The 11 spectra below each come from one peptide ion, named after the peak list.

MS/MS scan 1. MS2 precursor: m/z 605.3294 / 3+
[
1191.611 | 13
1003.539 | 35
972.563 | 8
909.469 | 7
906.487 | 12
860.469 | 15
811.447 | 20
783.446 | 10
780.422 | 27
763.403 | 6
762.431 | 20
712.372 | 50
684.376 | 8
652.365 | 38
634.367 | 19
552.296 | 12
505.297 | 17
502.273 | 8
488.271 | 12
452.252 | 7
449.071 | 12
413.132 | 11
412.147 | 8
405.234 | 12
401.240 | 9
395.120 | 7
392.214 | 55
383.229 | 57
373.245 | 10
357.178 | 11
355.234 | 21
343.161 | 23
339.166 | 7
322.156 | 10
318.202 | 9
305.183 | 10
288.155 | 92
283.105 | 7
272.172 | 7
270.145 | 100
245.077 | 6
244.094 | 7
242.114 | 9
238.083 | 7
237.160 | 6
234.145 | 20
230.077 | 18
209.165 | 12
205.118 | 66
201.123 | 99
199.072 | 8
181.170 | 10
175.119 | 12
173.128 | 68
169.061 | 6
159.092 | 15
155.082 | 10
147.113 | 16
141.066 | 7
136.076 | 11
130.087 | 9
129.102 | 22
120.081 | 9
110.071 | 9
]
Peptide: RQVQAEVPGSPIFVMR
Match confidence: 90%
Modified residues: none | Elemental formula: C80H132N24O22S | Protein's organism: Homo sapiens | Order taken from the database: R1-E6, G9-S10, P11-I12, F13-M15
Annotation:
175.12	y1
552.30	y4
762.43	y6
906.49	y8
1003.54	y9
502.27	y9^2
712.37	b6
811.45	b7
684.38	a6
783.45	a7
120.08	imm(F)

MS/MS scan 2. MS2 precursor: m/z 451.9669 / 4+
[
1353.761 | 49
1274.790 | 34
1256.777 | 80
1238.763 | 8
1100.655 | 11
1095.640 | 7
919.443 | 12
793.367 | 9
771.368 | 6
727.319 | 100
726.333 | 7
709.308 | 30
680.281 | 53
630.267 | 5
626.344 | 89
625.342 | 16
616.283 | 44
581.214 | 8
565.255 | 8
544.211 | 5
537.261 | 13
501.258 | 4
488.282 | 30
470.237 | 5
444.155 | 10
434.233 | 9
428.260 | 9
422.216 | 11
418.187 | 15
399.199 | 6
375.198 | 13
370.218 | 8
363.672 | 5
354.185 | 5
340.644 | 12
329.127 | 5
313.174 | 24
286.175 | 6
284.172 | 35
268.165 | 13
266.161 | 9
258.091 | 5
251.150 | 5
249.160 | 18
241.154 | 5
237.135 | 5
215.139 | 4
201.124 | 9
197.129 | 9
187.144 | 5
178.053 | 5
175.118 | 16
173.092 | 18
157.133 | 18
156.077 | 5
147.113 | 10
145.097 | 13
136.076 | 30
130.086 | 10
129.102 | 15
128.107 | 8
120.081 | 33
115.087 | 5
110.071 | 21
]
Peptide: M(ox)RNFDLTAIPC(cam)AN(deam)HK
Match confidence: 99%
Modified residues: oxidation on M1, carbamidomethylation on C11 and deamidation on N13 | Elemental formula: C76H121N23O24S2 | Protein's organism: Homo sapiens | Order taken from the database: M1-N3, T7-I9
Annotation:
147.11	y1
284.17	y2
399.20	y3
470.24	y4
630.27	y5
727.32	y6
418.19	b3
565.26	b4
680.28	b5
340.64	b5^2
793.37	b6
129.10	y1-H2O
130.09	y1-NH3
266.16	y2-H2O
501.26	b4-CH4SO
616.28	b5-CH4SO
537.26	a4
268.17	int(LTA-H2O)
286.18	int(LTA)
329.13	int(PC(cam)A)
444.16	int(PC(cam)AN(deam))
581.21	int(PC(cam)AN(deam)H)
110.07	imm(H)
120.08	imm(F)

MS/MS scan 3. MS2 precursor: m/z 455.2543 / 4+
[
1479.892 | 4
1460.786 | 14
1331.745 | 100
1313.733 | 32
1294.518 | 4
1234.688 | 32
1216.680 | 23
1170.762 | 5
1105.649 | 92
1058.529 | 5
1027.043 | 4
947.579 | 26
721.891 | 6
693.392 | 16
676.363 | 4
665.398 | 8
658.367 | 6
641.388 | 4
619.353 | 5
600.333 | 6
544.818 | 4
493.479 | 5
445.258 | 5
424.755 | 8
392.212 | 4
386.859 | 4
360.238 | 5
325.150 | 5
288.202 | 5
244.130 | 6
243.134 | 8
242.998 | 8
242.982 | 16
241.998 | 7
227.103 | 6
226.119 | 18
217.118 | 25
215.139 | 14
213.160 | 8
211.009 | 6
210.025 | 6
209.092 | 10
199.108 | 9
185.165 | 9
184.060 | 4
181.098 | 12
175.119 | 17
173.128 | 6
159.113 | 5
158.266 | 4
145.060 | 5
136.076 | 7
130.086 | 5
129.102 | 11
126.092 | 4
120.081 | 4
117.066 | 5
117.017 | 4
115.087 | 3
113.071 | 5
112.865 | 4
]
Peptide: GSVLEPEGTVEIKFRR via the M+1 peak
Match confidence: 99%
Modified residues: none | Elemental formula: C80H133N23O25 | Protein's organism: Homo sapiens | Order taken from the database: G1-S2, G8-T9, I12-R15
Annotation:
175.12	y1
360.24	y5^2
424.76	y6^2
947.58	y7
1105.65	y9
1234.69	y10
1331.75	y11
1460.79	y12
145.06	b2
244.13	b3
544.82	y9-NH3^2
1216.68	y10-H2O
1313.73	y11-H2O
721.89	y12-H2O^2
226.12	b3-H2O
117.07	a2
185.17	int(VL-CO)
199.11	int(EP-CO)
209.09	int(EP-H2O)
213.16	int(VL)
215.14	int(LE-CO)
227.10	int(EP)
243.13	int(LE)
120.08	imm(F)

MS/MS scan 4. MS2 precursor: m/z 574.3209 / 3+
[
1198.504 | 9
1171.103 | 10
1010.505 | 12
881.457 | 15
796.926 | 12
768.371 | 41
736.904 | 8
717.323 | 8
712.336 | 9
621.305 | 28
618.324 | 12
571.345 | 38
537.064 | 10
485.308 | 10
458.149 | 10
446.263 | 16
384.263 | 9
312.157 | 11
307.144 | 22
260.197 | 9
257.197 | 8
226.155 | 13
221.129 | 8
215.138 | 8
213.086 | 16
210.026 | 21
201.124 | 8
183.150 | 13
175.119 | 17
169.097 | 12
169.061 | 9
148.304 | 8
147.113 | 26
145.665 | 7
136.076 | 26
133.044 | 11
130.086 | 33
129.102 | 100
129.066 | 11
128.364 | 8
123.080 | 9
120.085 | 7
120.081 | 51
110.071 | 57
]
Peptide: KGVVTPKELFSQVC(cam)K via the M+1 peak
Match confidence: 99%
Modified residues: carbamidomethylation on C14 | Elemental formula: C77H130N20O22S | Protein's organism: Homo sapiens | Order taken from the database: K1-V4, P6-K7, S11-V13
Annotation:
147.11	y1
307.14	y2
621.31	y5
768.37	y6
881.46	y7
1010.51	y8
618.32	y10^2
384.26	b4
485.31	b5
129.10	y1-H2O
130.09	y1-NH3
169.10	b2-NH3
257.20	a3
120.08	imm(F)
133.04	imm(C(cam))

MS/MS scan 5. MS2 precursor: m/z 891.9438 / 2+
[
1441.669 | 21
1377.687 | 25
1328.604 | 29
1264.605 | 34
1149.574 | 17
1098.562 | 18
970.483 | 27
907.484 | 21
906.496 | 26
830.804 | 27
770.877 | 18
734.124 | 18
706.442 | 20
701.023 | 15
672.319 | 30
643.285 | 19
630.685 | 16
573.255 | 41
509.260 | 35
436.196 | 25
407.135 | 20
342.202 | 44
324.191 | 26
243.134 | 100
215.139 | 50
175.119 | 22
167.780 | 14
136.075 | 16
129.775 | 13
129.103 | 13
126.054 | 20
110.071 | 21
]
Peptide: ELVLDDQGQLVHM(ox)NR
Match confidence: 99%
Modified residues: oxidation on M13 | Elemental formula: C74H123N23O26S | Protein's organism: Homo sapiens | Order taken from the database: E1-L2, G8-L10, M13-N14
Annotation:
175.12	y1
436.20	y3
573.26	y4
672.32	y5
970.48	y8
1098.56	y9
1328.60	y11
1441.67	y12
770.88	y13^2
243.13	b2
342.20	b3
509.26	y4-CH4SO
1149.57	y10-CH4SO
1264.61	y11-CH4SO
1377.69	y12-CH4SO
324.19	b3-H2O
215.14	a2
110.07	imm(H)

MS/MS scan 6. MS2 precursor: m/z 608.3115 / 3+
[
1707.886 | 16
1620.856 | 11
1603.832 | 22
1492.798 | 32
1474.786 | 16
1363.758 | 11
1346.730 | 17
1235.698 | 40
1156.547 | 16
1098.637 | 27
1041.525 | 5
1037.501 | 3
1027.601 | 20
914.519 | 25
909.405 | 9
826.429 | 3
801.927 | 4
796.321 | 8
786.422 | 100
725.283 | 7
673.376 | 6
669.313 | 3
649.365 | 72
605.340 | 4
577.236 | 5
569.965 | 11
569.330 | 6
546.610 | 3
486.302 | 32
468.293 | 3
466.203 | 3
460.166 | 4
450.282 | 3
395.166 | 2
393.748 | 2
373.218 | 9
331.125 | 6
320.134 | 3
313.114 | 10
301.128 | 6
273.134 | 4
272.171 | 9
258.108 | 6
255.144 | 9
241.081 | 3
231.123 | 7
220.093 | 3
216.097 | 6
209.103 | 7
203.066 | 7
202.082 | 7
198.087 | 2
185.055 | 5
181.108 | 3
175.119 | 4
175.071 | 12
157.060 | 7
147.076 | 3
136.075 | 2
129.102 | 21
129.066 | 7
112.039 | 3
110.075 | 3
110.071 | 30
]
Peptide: N(deam)SQEQHALKHYLTPR
Match confidence: 95%
Modified residues: deamidation on N1 | Elemental formula: C79H123N25O25 | Protein's organism: Homo sapiens | Order taken from the database: none
Annotation:
175.12	y1
272.17	y2
373.22	y3
486.30	y4
649.37	y5
786.42	y6
914.52	y7
1027.60	y8
1098.64	y9
1235.70	y10
1363.76	y11
1492.80	y12
1620.86	y13
1707.89	y14
569.97	y14^3
203.07	b2
331.13	b3
460.17	b4
725.28	b6
796.32	b7
909.41	b8
1037.50	b9
669.31	b11^2
255.14	y2-NH3
468.29	y4-H2O
1346.73	y11-NH3
673.38	y11-H2O^2
1474.79	y12-H2O
1603.83	y13-NH3
801.93	y13-H2O^2
185.06	b2-H2O
313.11	b3-H2O
1156.55	b10-H2O
175.07	a2
181.11	int(HA-CO)
198.09	int(SQ-H2O)
209.10	int(HA)
216.10	int(SQ)
258.11	int(QE)
273.13	int(HY-CO)
301.13	int(HY)
395.17	int(EQH)
450.28	int(HALK)
466.20	int(EQHA)
110.07	imm(H)
136.08	imm(Y)

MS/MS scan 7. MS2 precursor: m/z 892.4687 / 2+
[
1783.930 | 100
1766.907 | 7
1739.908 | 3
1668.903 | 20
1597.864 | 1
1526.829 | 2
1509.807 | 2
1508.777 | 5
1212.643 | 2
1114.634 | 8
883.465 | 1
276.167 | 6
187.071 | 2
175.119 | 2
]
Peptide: DAAPTVDLNRVLNETR
Match confidence: 90%
Modified residues: none | Elemental formula: C74H126N24O27 | Protein's organism: Homo sapiens | Order taken from the database: P4-D7, L8-E14
Annotation:
175.12	y1
276.17	y2
1114.63	y9
1526.83	y13
1597.86	y14
1668.90	y15
187.07	b2
1508.78	b14
1212.64	y10-NH3
1509.81	y13-NH3
883.47	precursor-H2O^2
1783.93	precursor

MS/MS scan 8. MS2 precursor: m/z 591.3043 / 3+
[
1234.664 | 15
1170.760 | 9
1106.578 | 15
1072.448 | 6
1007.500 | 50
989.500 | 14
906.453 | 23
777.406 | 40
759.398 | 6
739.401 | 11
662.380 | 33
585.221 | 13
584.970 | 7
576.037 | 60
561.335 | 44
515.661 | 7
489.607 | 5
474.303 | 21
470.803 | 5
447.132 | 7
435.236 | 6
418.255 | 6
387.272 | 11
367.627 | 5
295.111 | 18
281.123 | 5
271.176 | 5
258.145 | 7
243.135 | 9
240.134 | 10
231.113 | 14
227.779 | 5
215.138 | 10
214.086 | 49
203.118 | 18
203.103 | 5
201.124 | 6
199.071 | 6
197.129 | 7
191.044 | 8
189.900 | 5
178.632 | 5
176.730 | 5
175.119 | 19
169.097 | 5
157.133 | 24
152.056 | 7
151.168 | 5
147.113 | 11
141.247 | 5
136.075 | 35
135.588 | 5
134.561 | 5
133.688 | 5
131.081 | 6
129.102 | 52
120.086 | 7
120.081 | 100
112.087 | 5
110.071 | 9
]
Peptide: FM(ox)LEKVTEDTSSVLR via the M+1 peak
Match confidence: 99%
Modified residues: oxidation on M2 | Elemental formula: C76H127N19O27S | Protein's organism: Homo sapiens | Order taken from the database: F1-M2, L3-E4, V13-L14
Annotation:
175.12	y1
387.27	y3
474.30	y4
561.34	y5
662.38	y6
777.41	y7
906.45	y8
1007.50	y9
1106.58	y10
1234.66	y11
295.11	b2
271.18	y2-NH3
759.40	y7-H2O
231.11	b2-CH4SO
584.97	precursor-H2O^3
201.12	int(VT)
215.14	int(LE-CO)
240.13	int(EK-H2O)
243.14	int(LE)
258.15	int(EK)
112.09	imm(R-NH3)
120.08	imm(F)

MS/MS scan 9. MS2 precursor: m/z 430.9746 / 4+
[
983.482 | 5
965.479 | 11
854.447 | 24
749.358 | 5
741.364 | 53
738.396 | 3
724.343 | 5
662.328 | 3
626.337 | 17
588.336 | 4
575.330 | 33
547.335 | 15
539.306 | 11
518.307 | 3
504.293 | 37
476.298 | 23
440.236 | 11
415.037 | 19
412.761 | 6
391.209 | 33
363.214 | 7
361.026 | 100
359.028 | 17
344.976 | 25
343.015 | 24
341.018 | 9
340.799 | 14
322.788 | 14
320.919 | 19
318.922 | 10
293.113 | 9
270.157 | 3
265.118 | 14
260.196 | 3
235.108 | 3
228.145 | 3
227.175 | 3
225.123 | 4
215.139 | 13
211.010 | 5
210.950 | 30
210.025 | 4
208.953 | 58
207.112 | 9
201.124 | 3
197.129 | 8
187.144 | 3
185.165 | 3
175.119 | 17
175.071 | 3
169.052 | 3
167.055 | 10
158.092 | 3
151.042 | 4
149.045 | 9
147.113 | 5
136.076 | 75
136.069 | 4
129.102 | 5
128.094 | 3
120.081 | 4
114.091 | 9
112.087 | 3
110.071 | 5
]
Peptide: RAYIAYELN(deam)SVQHR
Match confidence: 99%
Modified residues: deamidation on N9 | Elemental formula: C76H117N23O23 | Protein's organism: Homo sapiens | Order taken from the database: R1-A2, Q12-H13
Annotation:
175.12	y1
440.24	y3
539.31	y4
270.16	y4^2
626.34	y5
741.36	y6
854.45	y7
983.48	y8
228.15	b2
391.21	b3
504.29	b4
575.33	b5
738.40	b6
158.09	y1-NH3
724.34	y6-NH3
965.48	y8-H2O
363.21	a3
476.30	a4
547.34	a5
110.07	imm(H)
112.09	imm(R-NH3)
136.08	imm(Y)

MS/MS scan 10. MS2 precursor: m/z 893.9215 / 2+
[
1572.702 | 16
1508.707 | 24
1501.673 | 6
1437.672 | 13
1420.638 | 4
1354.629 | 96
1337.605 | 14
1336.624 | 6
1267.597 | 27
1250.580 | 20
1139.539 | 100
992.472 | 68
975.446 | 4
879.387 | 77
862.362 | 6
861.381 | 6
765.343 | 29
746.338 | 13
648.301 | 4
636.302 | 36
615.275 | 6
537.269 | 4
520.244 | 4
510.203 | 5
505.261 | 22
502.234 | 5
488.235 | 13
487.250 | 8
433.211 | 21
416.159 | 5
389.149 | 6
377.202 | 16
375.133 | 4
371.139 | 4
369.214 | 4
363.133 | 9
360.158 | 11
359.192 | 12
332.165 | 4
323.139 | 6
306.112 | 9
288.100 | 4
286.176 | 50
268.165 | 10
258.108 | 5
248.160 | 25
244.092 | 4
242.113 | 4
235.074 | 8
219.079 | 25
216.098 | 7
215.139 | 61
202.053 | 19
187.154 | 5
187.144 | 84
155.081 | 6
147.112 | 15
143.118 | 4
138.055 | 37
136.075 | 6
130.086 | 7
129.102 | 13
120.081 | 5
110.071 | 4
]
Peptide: TLAM(ox)SQFLNEMQETK
Match confidence: 99%
Modified residues: oxidation on M4 | Elemental formula: C75H123N19O27S2 | Protein's organism: Homo sapiens | Order taken from the database: T1-L2
Annotation:
147.11	y1
248.16	y2
377.20	y3
505.26	y4
636.30	y5
765.34	y6
879.39	y7
992.47	y8
1139.54	y9
1267.60	y10
1354.63	y11
1501.67	y12
1572.70	y13
215.14	b2
286.18	b3
433.21	b4
520.24	b5
648.30	b6
129.10	y1-H2O
130.09	y1-NH3
359.19	y3-H2O
487.25	y4-H2O
488.24	y4-NH3
861.38	y7-H2O
862.36	y7-NH3
975.45	y8-NH3
1250.58	y10-NH3
1336.62	y11-H2O
1337.61	y11-NH3
1437.67	y12-CH4SO
1508.71	y13-CH4SO
268.17	b3-H2O
369.21	b4-CH4SO
502.23	b5-H2O
187.14	a2
216.10	int(SQ)
219.08	int(AM(ox))
235.07	int(M(ox)S)
244.09	int(NE)
258.11	int(QE)
288.10	int(AM(ox)S-H2O)
306.11	int(AM(ox)S)
332.17	int(LAM(ox))
363.13	int(M(ox)SQ)
371.14	int(EMQ-H2O)
375.13	int(NEM)
389.15	int(EMQ)
510.20	int(M(ox)SQF)
120.08	imm(F)

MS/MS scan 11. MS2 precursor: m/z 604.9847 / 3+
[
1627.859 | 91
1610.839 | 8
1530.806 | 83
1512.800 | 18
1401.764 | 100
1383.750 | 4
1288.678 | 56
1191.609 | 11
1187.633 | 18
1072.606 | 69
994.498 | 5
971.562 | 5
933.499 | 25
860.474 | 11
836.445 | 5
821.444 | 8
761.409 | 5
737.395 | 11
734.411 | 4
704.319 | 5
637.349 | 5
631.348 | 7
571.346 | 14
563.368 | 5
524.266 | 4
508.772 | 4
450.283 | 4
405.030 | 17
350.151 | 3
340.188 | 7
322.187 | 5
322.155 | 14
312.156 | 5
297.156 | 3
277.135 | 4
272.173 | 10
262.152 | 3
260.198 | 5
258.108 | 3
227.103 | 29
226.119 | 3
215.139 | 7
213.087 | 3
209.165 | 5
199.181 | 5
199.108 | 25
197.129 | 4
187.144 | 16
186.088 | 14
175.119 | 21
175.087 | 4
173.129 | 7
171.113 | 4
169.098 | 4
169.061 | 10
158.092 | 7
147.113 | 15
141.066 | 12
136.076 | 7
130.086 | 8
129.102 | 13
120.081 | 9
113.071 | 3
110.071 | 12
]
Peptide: ANPELTDGQIQAMLRR
Match confidence: 90%
Modified residues: none | Elemental formula: C75H129N25O25S | Protein's organism: Homo sapiens | Order taken from the database: A1-N2, G8-R15
Annotation:
175.12	y1
1072.61	y9
1187.63	y10
1288.68	y11
1401.76	y12
1530.81	y13
1627.86	y14
186.09	b2
1383.75	y12-H2O
1512.80	y13-H2O
1610.84	y14-NH3
169.06	b2-NH3
158.09	a2
187.14	int(LT-CO)
197.13	int(LT-H2O)
199.11	int(PE-CO)
215.14	int(LT)
227.10	int(PE)
340.19	int(PEL)

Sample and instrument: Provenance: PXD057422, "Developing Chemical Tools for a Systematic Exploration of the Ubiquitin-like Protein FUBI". Species of origin: Homo sapiens. Peptides were generated by digestion with trypsin. The experiment used Orbitrap Exploris 480 as its mass spectrometer. Multiply charged fragments may be listed at their singly charged m/z, since the data were charge-deconvoluted.